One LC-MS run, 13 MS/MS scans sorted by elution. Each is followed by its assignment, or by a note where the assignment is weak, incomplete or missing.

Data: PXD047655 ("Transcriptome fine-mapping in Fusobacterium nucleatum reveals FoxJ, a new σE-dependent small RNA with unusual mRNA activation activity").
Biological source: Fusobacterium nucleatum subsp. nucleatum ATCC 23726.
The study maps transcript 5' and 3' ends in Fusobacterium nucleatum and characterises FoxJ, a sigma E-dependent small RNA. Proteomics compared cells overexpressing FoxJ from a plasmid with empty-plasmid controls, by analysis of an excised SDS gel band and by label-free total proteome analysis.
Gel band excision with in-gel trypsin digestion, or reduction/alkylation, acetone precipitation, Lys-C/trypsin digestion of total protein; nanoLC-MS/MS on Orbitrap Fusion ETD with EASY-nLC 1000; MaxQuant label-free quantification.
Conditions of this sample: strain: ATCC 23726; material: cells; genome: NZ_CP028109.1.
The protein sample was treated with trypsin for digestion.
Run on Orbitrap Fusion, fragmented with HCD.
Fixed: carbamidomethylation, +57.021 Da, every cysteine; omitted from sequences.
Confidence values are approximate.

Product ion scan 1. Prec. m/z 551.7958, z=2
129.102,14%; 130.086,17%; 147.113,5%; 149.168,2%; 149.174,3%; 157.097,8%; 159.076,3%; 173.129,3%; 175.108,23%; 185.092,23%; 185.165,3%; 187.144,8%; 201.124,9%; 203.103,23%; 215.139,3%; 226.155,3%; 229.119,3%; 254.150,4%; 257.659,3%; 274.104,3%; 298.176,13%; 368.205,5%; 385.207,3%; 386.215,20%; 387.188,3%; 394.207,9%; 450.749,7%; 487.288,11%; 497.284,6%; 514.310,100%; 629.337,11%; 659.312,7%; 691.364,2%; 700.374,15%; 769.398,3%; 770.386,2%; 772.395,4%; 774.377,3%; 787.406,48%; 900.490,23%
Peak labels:
  514.310 y4
  787.406 y7
  175.108 a2
  203.103 b2
  185.092 b2-18
  900.490 y8
  130.086 y1-17
  700.374 y6
  129.102 y1-18
  298.176 b3-18
  629.337 y5
  201.124 int. LS
  394.207 y7^2+
  187.144 int. TL-28
  450.749 y8^2+
  497.284 y4-17
  147.113 y1
  368.205 int. PNR
  215.139 int. TL
  159.076 int. SA
  173.129 int. LS-28
  387.188 int. LSAD
  769.398 y7-18
  385.207 b4-18
  274.104 int. SAD
  770.386 y7-17
Candidates, best first:
#1 TTLSADPNRK | 99%
PTMs: none

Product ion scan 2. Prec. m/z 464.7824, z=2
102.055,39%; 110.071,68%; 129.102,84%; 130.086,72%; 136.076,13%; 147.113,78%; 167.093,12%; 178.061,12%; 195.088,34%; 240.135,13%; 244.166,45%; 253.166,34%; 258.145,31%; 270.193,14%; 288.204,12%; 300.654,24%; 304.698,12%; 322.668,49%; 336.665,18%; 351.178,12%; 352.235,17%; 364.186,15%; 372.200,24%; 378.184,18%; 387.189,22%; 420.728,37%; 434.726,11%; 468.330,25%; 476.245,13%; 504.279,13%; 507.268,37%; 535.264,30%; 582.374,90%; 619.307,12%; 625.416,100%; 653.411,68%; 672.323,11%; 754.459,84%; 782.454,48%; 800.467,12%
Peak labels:
  625.416 a6
  582.374 b5
  129.102 y1-18
  754.459 a7
  147.113 y1
  130.086 y1-17
  653.411 b6
  782.454 b7
  102.055 immonium E
  253.166 b2-17
  258.145 y2-18
  468.330 b4
  352.235 b3-17
  270.193 b2
Candidates, best first:
#1 IRVVNAEK | 99%
PTMs: none

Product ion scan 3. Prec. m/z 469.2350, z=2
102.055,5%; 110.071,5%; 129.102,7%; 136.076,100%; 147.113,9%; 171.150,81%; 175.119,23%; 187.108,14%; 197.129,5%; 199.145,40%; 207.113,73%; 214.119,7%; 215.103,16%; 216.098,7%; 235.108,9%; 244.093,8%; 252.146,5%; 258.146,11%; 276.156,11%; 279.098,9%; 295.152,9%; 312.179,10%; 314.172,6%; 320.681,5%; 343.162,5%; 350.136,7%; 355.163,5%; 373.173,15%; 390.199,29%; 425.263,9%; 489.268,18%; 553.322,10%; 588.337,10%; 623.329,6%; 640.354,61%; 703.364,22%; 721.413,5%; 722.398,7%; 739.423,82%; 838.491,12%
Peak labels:
  136.076 immonium Y
  207.113 a2
  390.199 y3
  703.364 y6
  489.268 y4
  215.103 int. DV
  373.173 y3-17
  187.108 int. DV-28
  258.146 y2-18
  276.156 y2
  588.337 y5
  235.108 b2
  279.098 int. YD
  147.113 y1
  244.093 int. NE
  214.119 int. VN
  129.102 y1-18
  350.136 b3
  216.098 int. NE-28
  314.172 int. DVV
  102.055 immonium E
  343.162 int. VNE
Candidates, best first:
#1 AYDVVNEK | 99%
PTMs: none
Probably co-isolated: VVVSQLHR (2+, m/z 469.28): y1 175.119, b2 199.145, y2 312.179, y3 425.263, y4 553.322, y5 640.354, y6 739.423, y7 838.491

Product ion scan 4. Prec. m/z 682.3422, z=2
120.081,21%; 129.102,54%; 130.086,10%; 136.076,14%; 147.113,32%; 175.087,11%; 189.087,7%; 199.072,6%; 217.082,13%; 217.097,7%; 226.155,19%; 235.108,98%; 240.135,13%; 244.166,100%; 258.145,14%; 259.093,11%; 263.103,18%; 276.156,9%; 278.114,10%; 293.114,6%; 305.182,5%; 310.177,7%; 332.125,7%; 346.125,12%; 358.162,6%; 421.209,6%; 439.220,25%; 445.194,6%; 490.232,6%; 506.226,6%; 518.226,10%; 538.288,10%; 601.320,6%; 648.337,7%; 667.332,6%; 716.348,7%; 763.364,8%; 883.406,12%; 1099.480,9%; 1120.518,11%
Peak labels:
  244.166 y2
  129.102 y1-18
  147.113 y1
  226.155 y2-18
  136.076 immonium Y
  258.145 b2
  240.135 b2-18
  1120.518 b9
  130.086 y1-17
  518.226 b4-17
  763.364 b6
  716.348 y6
  648.337 b5
  421.209 b3
  601.320 y5
  358.162 int. DLE
  506.226 int. YNID
Candidates, best first:
#1 KEYNIDLEDPK | 99%
PTMs: none
Probably co-isolated: DFSESEEVYEK (2+, m/z 681.29): b2 263.103, y2 276.156, y3 439.220, y4 538.288, y5 667.332, y7 883.406, y9 1099.480

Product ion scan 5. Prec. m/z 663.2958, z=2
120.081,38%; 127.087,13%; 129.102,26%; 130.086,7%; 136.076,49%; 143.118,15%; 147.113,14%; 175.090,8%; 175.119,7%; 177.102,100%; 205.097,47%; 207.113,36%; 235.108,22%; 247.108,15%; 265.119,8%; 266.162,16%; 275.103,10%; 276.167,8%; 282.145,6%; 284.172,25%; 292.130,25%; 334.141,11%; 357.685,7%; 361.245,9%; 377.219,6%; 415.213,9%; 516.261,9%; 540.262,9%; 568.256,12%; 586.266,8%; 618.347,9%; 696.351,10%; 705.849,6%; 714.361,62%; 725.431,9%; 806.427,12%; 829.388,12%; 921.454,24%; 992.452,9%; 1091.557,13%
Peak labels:
  177.102 a2
  714.361 y6
  136.076 immonium Y
  205.097 b2
  120.081 immonium F
  129.102 y1-18
  284.172 y2
  266.162 y2-18
  147.113 y1
  829.388 y7
  568.256 int. PTTMH
  334.141 b3
  696.351 y6-18
  992.452 y8
  415.213 y3
  516.261 y4
  357.685 y6^2+
  130.086 y1-17
Candidates, best first:
#1 GFEYDPTTMHK | 99%
PTMs: none

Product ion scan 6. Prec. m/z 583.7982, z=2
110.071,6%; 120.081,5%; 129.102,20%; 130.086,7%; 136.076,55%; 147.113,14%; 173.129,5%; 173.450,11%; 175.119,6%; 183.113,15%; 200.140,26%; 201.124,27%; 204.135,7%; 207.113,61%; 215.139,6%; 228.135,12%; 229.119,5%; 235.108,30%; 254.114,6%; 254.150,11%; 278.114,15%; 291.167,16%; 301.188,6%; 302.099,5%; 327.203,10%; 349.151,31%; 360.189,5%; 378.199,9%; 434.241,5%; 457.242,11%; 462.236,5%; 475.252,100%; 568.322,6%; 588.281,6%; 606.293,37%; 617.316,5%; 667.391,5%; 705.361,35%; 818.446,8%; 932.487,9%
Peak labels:
  475.252 y5
  207.113 a2
  136.076 immonium Y
  606.293 y6
  705.361 y7
  349.151 b3
  235.108 b2
  200.140 int. NI-28
  129.102 y1-18
  291.167 y3
  278.114 int. YN
  147.113 y1
  228.135 int. NI
  457.242 y5-18
  327.203 int. NIV
  378.199 y4
  932.487 y9
  818.446 y8
  204.135 y2
  130.086 y1-17
  588.281 y6-18
  434.241 a4
  360.189 y4-18
  462.236 b4
Candidates, best first:
#1 AYNIVMPSSGK | 99%
PTMs: none

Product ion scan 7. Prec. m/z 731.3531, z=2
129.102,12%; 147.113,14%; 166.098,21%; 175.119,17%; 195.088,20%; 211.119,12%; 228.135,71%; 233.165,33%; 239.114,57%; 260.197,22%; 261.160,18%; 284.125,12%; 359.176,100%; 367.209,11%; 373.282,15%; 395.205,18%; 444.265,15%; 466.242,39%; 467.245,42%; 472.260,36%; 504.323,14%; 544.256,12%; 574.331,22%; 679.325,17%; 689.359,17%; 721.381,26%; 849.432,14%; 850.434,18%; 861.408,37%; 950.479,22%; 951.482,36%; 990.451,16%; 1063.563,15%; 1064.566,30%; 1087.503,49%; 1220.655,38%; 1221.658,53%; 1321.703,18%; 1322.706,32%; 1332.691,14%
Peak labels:
  1087.503 y10
  861.408 y8
  472.260 b4
  233.165 a2
  574.331 y5
  261.160 b2
  175.119 y1
  689.359 y6
  990.451 y9
  444.265 a4
  544.256 y10^2+
  284.125 int. PEG
Candidates, best first:
#1 LFNPEGDDTLNAR | 99%
PTMs: none

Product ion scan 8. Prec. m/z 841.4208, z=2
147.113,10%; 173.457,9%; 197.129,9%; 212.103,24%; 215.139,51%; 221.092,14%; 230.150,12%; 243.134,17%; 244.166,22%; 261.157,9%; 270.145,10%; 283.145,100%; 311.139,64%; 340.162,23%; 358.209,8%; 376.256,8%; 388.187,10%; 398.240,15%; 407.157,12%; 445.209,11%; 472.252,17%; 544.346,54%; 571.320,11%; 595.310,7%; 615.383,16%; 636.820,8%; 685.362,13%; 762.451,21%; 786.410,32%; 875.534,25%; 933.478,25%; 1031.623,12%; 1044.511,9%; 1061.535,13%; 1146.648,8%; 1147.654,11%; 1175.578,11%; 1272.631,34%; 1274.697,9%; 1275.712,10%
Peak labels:
  283.145 a2
  311.139 b2
  1272.631 y11
  786.410 y7
  933.478 y8
  212.103 int. PN
  340.162 int. PNQ
  244.166 y2
  472.252 y4
  685.362 y6
  1061.535 y9
  571.320 y5
  1175.578 y10
  147.113 y1
  197.129 int. VP
  1044.511 y9-17
  636.820 y11^2+
  358.209 y3
Candidates, best first:
#1 YFVPNQFTNVNNPK | 99%
PTMs: none
Probably co-isolated: EIYGADGVIFAPATKK (2+, m/z 840.45): b2 243.134, y3 376.256, y5 544.346, y6 615.383, y7 762.451, y8 875.534, y10 1031.623, y11 1146.648

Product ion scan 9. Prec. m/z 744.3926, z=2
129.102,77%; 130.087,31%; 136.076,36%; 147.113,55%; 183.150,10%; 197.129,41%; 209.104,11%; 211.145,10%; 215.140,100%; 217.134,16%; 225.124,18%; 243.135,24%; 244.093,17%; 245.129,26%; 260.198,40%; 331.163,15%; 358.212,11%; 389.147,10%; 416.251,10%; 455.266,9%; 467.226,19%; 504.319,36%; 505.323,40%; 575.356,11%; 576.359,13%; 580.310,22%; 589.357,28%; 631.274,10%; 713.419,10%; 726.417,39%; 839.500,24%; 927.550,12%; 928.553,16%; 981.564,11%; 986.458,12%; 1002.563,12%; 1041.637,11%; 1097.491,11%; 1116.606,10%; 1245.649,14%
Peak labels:
  215.140 a2
  129.102 y1-18
  147.113 y1
  260.198 y2
  726.417 y6
  136.076 immonium Y
  130.087 y1-17
  589.357 y5
  839.500 y7
  243.135 b2
  467.226 int. LHSE
  225.124 b2-18
  244.093 int. EN
  1245.649 y10
  986.458 b8
  1002.563 y8
  1097.491 b9-18
  1116.606 y9
  631.274 b5-18
Candidates, best first:
#1 EIENYLHSELLK | 99%
PTMs: none

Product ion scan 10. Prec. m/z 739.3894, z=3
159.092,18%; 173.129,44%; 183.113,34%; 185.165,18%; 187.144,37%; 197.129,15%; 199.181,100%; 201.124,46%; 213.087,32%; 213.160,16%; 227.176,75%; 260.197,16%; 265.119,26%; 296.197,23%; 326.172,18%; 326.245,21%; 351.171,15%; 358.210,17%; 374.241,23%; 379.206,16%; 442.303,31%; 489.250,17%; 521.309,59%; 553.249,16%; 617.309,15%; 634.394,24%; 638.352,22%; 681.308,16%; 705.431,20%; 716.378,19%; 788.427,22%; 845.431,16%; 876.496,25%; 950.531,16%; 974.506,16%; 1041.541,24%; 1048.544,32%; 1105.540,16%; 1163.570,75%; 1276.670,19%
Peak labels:
  199.181 a2
  227.176 b2
  1041.541 y10-64
  326.245 b3
  716.378 y7-64
  326.172 int. PDI
  358.210 y4-64
  489.250 y5-64
  553.249 y5
  1105.540 y10
  681.308 y6
  617.309 y6-64
  351.171 y3
Candidates, best first:
#1 LIVVNSLKDEPDIVQMAGM(ox)K | 85%
#2 other | 15%
PTMs: oxidation on M19

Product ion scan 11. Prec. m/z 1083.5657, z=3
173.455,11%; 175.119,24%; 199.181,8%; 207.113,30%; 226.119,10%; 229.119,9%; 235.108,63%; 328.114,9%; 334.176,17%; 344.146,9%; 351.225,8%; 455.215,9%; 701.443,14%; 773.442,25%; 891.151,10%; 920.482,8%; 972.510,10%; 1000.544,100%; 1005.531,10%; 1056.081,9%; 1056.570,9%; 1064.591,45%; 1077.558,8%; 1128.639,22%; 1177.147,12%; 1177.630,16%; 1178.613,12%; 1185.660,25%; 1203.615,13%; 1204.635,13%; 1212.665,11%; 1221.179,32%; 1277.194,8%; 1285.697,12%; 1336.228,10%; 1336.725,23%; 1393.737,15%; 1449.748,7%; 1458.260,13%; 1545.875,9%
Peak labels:
  1000.544 y17^2+
  235.108 b2
  1064.591 y18^2+
  1221.179 y21^2+
  207.113 a2
  773.442 y13^2+
  1185.660 y20^2+
  175.119 y1
  1336.725 y23^2+ iso1
  1128.639 y19^2+
  334.176 b3
  1393.737 y24^2+
  701.443 y6
  1458.260 y25^2+
  1203.615 y10-17
  1177.147 y20-17^2+
  1285.697 y22^2+
  1212.665 y21-17^2+
  1005.531 y26^3+
  972.510 y25^3+
  1336.228 y23^2+
  455.215 int. PLED
  229.119 int. VE
  344.146 int. VED
  1545.875 y13
  1056.081 y18-17^2+
  351.225 y6^2+
  1277.194 y22-17^2+
  1077.558 parent-18^3+
  1449.748 y25-17^2+
Candidates, best first:
#1 YAVEDTEANKKPLEDIIVFNEEGVTIRR | 90%
PTMs: none

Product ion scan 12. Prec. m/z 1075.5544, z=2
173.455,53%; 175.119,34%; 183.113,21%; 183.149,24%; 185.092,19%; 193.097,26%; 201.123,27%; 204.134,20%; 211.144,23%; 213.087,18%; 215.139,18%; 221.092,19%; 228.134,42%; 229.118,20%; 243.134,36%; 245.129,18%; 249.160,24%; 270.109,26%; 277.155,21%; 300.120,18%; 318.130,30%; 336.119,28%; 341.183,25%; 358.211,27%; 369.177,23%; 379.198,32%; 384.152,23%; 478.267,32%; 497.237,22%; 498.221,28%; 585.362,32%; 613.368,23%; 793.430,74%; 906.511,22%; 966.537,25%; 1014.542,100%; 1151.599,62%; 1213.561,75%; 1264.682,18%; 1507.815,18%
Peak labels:
  1213.561 y10
  175.119 y1
  379.198 b4-18
  478.267 b5-18
  193.097 b2-18
  183.113 a2
Candidates, best first:
#1 (pyro)-QVVSVSAGLIPFLEHDDANR | 60%
#2 other | 40%

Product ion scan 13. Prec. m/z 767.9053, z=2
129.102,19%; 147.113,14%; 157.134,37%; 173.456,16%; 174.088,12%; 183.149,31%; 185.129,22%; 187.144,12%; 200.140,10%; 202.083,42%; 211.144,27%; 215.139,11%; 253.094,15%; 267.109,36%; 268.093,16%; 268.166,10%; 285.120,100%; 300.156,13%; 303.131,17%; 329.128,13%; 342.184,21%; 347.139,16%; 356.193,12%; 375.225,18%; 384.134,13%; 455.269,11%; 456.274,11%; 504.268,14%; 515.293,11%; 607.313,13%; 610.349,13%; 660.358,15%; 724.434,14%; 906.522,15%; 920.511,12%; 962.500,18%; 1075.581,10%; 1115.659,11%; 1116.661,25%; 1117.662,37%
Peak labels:
  129.102 y1-18
  962.500 y8
  347.139 b3
  147.113 y1
  607.313 y5
  329.128 b3-18
  1075.581 y9
Candidates, best first:
#1 MTNLINQIMELSK | 90%
PTMs: none
Probably co-isolated: ALEGLEFLGVELDK (2+, m/z 766.92): b2 185.129, y3 375.225, y4 504.268, y6 660.358, y8 920.511